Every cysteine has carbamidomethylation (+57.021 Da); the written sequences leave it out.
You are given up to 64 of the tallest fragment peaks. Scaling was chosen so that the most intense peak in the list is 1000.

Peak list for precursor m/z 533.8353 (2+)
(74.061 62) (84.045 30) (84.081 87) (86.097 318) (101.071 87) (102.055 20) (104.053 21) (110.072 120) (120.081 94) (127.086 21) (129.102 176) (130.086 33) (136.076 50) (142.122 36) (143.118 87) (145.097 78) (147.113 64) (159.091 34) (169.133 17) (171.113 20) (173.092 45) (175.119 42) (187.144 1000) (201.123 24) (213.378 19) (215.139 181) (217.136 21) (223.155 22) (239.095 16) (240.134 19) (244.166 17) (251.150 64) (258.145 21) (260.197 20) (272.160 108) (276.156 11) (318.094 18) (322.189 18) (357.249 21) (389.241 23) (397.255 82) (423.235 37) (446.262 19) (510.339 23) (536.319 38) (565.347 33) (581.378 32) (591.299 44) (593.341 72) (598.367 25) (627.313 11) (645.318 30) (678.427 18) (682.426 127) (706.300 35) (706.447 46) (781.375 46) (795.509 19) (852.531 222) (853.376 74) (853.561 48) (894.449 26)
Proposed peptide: TLGITALHIK
Confidence: 0.99
Modified residues: none
Monoisotopic mass: 1065.6546 Da
Cleavages seen: 8 of 9
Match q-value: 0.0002
Observed mass: 1065.656 Da
Residues the ladder does not order: T1-L2
What each peak is: a1 (74.06) | Imm-K-NH3 (84.08) | Imm-L/I (86.10) | Imm-H (110.07) | y1-H2O (129.10) | y1-NH3 (130.09) | LG-CO internal (143.12) | TA-CO internal (145.10) | y1 (147.11) | LG internal (171.11) | TA internal (173.09) | a2 (187.14) | b2 (215.14) | LH-CO internal (223.16) | a3 (244.17) | LH internal (251.15) | y2 (260.20) | b3 (272.16) | ALH internal (322.19) | y3 (397.26) | TALH internal (423.24) | y4 (510.34) | y5 (581.38) | y6 (682.43) | y7 (795.51) | y8 (852.53)

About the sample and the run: Sample source (organism): Dreissena polymorpha. Cleavage enzyme: trypsin. Spectra from Q Exactive.